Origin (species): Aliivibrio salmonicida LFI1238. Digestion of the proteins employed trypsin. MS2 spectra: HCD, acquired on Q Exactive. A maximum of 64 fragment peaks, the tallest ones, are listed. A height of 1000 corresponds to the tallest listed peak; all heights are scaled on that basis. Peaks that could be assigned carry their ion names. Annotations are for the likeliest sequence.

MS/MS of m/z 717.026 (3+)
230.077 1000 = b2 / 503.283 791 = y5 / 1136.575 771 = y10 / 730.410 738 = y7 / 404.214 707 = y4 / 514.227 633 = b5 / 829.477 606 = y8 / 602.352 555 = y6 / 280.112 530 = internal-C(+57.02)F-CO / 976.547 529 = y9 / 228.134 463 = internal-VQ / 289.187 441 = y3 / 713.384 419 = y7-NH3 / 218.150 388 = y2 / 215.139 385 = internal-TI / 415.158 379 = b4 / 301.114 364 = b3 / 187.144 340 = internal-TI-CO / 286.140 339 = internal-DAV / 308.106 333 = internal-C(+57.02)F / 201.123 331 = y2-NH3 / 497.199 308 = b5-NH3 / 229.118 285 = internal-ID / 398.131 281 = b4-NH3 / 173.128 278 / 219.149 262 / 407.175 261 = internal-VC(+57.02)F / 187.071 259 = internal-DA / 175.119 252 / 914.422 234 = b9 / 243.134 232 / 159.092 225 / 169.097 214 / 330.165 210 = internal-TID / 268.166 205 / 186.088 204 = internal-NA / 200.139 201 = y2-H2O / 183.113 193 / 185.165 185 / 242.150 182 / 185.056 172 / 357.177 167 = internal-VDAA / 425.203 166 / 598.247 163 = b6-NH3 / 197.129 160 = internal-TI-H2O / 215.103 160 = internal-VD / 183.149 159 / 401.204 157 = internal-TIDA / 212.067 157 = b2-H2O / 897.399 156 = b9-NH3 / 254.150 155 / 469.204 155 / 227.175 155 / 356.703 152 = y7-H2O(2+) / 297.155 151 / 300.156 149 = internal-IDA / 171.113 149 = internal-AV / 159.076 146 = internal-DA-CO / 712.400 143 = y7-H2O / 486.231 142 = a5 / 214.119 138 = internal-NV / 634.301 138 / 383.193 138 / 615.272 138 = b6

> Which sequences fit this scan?
DNANVTIDAVC(+57.02)FVQVVDAAK - 99%

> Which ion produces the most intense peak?
m/z 230.077, ion b2, the first 2 residues (DN), charge 1+.

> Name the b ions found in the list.
b2, b3, b4, b5, b6 and b9.

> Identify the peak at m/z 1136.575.
The ion y10 gives the peak at m/z 1136.575; it corresponds to the last 10 residues (CFVQVVDAAK), charge 1+.